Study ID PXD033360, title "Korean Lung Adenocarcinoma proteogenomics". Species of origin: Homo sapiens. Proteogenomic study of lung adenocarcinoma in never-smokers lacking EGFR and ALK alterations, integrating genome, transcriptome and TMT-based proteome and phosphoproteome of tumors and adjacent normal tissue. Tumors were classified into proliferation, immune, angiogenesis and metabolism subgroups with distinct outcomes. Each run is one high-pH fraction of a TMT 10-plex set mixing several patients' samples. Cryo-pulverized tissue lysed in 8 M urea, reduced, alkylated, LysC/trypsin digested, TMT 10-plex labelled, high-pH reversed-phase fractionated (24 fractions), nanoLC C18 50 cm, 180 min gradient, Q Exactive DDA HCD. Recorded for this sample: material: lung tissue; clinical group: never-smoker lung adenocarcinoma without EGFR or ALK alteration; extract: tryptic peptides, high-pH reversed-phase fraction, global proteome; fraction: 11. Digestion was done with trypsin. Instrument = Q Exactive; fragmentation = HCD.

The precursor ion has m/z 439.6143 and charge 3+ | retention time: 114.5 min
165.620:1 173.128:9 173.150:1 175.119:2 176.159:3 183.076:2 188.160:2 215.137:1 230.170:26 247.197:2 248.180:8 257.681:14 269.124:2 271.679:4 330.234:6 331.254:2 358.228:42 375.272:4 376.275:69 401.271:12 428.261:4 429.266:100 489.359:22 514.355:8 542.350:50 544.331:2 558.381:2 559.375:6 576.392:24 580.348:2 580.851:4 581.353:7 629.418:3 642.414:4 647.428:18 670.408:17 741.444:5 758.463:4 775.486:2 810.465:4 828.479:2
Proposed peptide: [TMT6plex]-QAIQASIK[TMT6plex] - 99%
PTMs: a TMT 6/10/11-plex tag on the N-terminus and a TMT 6/10/11-plex tag on K8; Calculated mass: 1315.8229 Da; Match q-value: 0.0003; Neutral mass: 1315.821 Da; Residues whose order the peaks leave open: none
Matched peaks: tag ion (230.170); a1 (330.234); b1 (358.228); y1 (376.275); a2 (401.271); b2 (429.266); y2 (489.359); a3 (514.355); b3 (542.350); y3-H2O (558.381); y3 (576.392); y4-H2O (629.418); a4 (642.414); y4 (647.428); b4 (670.408); b5 (741.444); y5-NH3 (758.463); y5 (775.486); b6-H2O (810.465); b6 (828.479)